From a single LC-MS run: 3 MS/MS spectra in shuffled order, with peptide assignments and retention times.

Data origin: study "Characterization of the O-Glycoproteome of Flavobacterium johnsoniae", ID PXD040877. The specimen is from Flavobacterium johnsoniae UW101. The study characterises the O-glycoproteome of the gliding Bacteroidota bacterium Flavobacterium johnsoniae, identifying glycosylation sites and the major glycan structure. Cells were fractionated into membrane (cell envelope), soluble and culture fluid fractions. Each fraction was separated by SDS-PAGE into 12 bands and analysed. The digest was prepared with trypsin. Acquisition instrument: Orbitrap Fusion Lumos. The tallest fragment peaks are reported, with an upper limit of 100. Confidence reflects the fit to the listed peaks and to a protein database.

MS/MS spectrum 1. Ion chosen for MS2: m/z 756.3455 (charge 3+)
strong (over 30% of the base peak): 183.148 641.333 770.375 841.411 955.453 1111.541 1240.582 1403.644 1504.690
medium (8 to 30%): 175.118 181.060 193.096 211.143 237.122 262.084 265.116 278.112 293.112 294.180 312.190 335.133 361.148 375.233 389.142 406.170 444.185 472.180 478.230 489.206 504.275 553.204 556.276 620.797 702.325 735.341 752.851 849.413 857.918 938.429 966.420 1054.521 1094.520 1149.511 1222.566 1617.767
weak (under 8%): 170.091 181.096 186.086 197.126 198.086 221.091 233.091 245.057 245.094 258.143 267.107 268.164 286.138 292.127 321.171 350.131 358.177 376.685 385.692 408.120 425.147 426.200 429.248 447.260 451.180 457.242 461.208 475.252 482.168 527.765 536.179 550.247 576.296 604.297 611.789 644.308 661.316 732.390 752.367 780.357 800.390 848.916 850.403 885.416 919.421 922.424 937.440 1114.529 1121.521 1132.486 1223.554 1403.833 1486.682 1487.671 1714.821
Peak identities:
y1+	175.118
int(PI-CO)	183.148
int(NA)	186.086
int(GY-CO)	193.096
int(PI)	211.143
int(GY)	221.091
int(TY-CO)	237.122
int(M[+15.9949]P)	245.094
int(NM[+15.9949])	262.084
int(TY)	265.116
int(EH)	267.107
int(YN)	278.112
int(EGV)	286.138
b3+	292.127
int(YE)	293.112
int(PIT-H2O)	294.180
int(PIT)	312.190
y5++	321.171
int(GYN)	335.133
int(YEG)	350.131
int(M[+15.9949]PI)	358.177
y3+	375.233
y6-H2O++	376.685
y6++	385.692
b4-NH3+	389.142
b4+	406.170
int(YNM[+15.9949])	425.147
int(TYEG)	451.180
int(PITY)	475.252
y8++	478.230
int(GYNM[+15.9949])	482.168
b5-CH4SO+	489.206
y4+	504.275
y9++	527.765
b5-NH3+	536.179
b5+	553.204
y10++	556.276
int(PITYE)	604.297
y11-H2O++	611.789
y11++	620.797
y5+	641.333
int(PITYEG)	661.316
y12++	702.325
y6-H2O+	752.367
y13++	752.851
y6+	770.375
y14-H2O++	800.390
y7+	841.411
y15-H2O++	848.916
y15-H2O++ iso1	849.413
y15++	857.918
y16-H2O++	922.424
y8-H2O+	937.440
y8-NH3+	938.429
y8+	955.453
y9+	1054.521
y10-NH3+	1094.520
y10+	1111.541
b11-CH4SO+	1149.511
y11-H2O+	1222.566
y11-NH3+	1223.554
y11+	1240.582
y12+	1403.644
y13-H2O+	1486.682
y13-NH3+	1487.671
y13+	1504.690
y14+	1617.767
y15+	1714.821
Proposed sequence: AGYNM[+15.9949]PITYEGVNAEHETVR (prob. 99%)
Recorded at 27.8 min

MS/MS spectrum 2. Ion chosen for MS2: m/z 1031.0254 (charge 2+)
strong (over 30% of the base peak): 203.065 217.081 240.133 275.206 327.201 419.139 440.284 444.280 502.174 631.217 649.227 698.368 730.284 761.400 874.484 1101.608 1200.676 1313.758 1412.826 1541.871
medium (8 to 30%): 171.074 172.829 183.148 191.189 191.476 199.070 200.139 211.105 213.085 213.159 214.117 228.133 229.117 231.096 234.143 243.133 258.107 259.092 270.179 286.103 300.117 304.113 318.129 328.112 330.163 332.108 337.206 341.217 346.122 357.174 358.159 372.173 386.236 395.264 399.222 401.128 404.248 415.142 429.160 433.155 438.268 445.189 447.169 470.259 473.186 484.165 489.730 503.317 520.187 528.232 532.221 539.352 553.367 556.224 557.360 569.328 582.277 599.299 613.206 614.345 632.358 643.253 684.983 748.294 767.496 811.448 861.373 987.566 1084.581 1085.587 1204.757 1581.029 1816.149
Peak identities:
int(DT-H2O)	199.070
int(NL-CO)	200.139
b2+	203.065
int(EV-H2O)	211.105
int(TE-H2O)	213.085
int(VL)	213.159
int(VN)	214.117
int(DT)	217.081
int(NL)	228.133
int(EV)	229.117
int(TE)	231.096
int(IE)	243.133
int(EE)	259.092
y2+	275.206
b3-H2O+	286.103
int(TDT-H2O)	300.117
b3+	304.113
int(TDT)	318.129
int(LVN)	327.201
int(DTE-H2O)	328.112
int(TEV)	330.163
int(DTD)	332.108
int(NLI)	341.217
int(DTE)	346.122
int(EEV)	358.159
int(IEE)	372.173
y3-H2O+	386.236
b4-H2O+	401.128
y3+	404.248
b4+	419.139
int(DTDT)	433.155
int(LVNL)	440.284
int(DTEV)	445.189
int(TDTE)	447.169
int(NLIE)	470.259
b5-H2O+	502.174
y4+	503.317
b5+	520.187
y5-H2O+	614.345
b6-H2O+	631.217
y5+	632.358
b6+	649.227
b7-H2O+	730.284
b7+	748.294
y6+	761.400
b8+	861.373
y7+	874.484
y8+	987.566
y9-NH3+	1084.581
y9+	1101.608
y10+	1200.676
y11+	1313.758
y12+	1412.826
y13+	1541.871
Proposed sequence: SDTDTEVLVNLIEEVQ[+0.9840]KK (prob. 99%)
Recorded at 45.4 min

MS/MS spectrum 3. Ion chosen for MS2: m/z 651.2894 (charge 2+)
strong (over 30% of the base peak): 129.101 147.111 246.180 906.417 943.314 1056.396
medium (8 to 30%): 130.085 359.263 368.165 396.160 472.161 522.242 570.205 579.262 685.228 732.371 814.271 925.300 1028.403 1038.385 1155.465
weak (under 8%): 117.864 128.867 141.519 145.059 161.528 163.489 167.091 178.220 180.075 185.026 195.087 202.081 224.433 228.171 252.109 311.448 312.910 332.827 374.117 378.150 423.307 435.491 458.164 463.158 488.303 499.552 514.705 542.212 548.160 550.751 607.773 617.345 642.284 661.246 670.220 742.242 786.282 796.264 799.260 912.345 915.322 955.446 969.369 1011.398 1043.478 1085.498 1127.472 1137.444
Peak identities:
y1-H2O+	129.101
y1-NH3+	130.085
b2+	145.059
y1+	147.111
int(GH-CO)	167.091
int(GH)	195.087
b3+	202.081
y2-H2O+	228.171
y2+	246.180
int(GGH)	252.109
y3+	359.263
a5+	368.165
int(DEE)	374.117
b5-H2O+	378.150
b5+	396.160
b9-H2O++	463.158
b9++	472.161
y4+	488.303
y8++	522.242
a6+	542.212
int(C[+71.0371]DEE)	548.160
y9++	550.751
b6+	570.205
y10++	579.262
y11++	607.773
y5+	617.345
precursor-H2O++	642.284
b7+	685.228
y6+	732.371
a8+	786.282
b8-H2O+	796.264
b8+	814.271
y7+	906.417
a9+	915.322
b9-H2O+	925.300
b9+	943.314
a10+	1028.403
b10-H2O+	1038.385
y8+	1043.478
b10+	1056.396
a11+	1127.472
b11-H2O+	1137.444
b11+	1155.465
Proposed sequence: SGGGHC[+71.0371]DEEIVK (prob. 90%)
Recorded at 20.0 min